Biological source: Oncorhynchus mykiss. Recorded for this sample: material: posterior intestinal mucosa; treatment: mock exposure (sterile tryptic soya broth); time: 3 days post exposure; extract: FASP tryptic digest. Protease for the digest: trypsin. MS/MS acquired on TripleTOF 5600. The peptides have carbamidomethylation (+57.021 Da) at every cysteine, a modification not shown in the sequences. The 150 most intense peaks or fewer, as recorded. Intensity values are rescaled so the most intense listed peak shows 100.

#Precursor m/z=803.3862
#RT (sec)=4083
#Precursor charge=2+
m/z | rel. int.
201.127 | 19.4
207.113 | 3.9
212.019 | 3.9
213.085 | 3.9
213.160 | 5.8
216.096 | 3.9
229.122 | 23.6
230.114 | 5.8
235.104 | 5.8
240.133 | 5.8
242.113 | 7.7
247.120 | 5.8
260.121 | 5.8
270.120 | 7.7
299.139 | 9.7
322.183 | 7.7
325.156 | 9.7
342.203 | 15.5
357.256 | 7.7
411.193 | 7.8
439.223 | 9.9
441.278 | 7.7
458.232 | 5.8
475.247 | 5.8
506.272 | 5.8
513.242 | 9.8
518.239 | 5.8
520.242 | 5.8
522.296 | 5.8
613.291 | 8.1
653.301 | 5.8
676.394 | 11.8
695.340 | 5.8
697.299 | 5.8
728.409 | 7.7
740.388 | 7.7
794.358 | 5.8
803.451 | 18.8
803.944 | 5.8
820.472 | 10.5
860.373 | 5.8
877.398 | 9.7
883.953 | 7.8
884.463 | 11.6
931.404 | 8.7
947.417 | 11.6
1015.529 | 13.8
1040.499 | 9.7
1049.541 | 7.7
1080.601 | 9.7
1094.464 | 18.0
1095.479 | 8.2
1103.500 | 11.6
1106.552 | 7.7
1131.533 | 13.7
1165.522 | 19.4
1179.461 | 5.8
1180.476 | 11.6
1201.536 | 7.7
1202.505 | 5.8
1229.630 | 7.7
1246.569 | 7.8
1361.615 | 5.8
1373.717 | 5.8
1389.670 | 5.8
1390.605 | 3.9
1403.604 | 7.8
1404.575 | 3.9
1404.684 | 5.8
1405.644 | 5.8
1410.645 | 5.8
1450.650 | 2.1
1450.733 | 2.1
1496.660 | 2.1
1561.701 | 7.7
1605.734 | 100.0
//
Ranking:
* DLLVAYYDVDYEK - 99%
Modifications: none; Calculated mass: 1604.7610 Da; Precursor error: -2.0 ppm; Intensity explained: 19%; Bond coverage: 7 of 12; Neutral mass: 1604.758 Da; Residues whose order the peaks leave open: D1-L2, Y7-D8, V9-D10, Y11-K13
What each peak is: 201.127: a2; 229.122: b2; 342.203: b3; 439.223: y3; 441.278: b4; 653.301: y5; 931.404: y7; 1094.464: y8; 1165.522: y9; 1246.569: y10-18